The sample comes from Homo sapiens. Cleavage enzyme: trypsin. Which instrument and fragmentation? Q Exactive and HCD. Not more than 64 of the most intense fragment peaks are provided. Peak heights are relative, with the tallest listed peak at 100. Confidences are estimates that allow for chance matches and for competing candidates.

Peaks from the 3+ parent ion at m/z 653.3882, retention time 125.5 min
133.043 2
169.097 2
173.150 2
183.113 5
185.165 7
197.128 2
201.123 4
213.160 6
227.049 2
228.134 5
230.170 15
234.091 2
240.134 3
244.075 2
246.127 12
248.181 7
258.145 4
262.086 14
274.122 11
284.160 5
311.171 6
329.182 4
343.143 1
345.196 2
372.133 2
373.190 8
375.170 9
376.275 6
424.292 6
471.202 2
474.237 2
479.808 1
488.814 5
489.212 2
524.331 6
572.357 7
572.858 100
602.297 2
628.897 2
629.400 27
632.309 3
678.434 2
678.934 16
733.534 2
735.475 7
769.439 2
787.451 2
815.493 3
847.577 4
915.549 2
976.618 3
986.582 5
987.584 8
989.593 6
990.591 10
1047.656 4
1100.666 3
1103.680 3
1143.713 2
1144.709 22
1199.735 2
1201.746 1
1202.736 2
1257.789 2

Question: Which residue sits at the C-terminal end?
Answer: K, that is, lysine.

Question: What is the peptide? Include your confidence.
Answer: AGVTC[+57.0215]IVLPAENK[+229.1629]K[+229.1629]
Match confidence: 99%

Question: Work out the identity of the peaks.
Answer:
  376.28 y1 +K[+229.1629]
  733.53 y2 +K[+229.1629]
  847.58 y3 +N
  424.29 y3(2+)
  976.62 y4 +E
  488.81 y4(2+)
  1047.66 y5 +A
  524.33 y5(2+)
  1144.71 y6 +P
  572.86 y6(2+)
  1257.79 y7 +L
  629.40 y7(2+)
  678.93 y8(2+) +V
  735.48 y9(2+) +I
  815.49 y10(2+) +C[+57.0215]
  915.55 y12(2+) +VT
  228.13 b3 +AGV
  329.18 b4 +T
  489.21 b5 +C[+57.0215]
  602.30 b6 +I
  479.81 y4-H2O(2+)
  311.17 b4-H2O
  471.20 b5-H2O
  169.10 int. PA
  183.11 int. VT-H2O
  185.17 int. IV-CO
  201.12 int. VT
  213.16 int. IV
  234.09 int. TC[+57.0215]-CO
  240.13 int. GVT-H2O
  244.08 int. TC[+57.0215]-H2O
  246.13 int. C[+57.0215]I-CO
  258.15 int. GVT
  262.09 int. TC[+57.0215]
  274.12 int. C[+57.0215]I
  373.19 int. C[+57.0215]IV
  375.17 int. TC[+57.0215]I
  474.24 int. VTC[+57.0215]I
  769.44 int. PAENK[+229.1629]
  133.04 imm. C(cam)
  230.17 tag ion

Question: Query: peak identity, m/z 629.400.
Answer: That peak, m/z 629.400, is y7(2+): the last 7 residues (LPAENKK), charge 2+.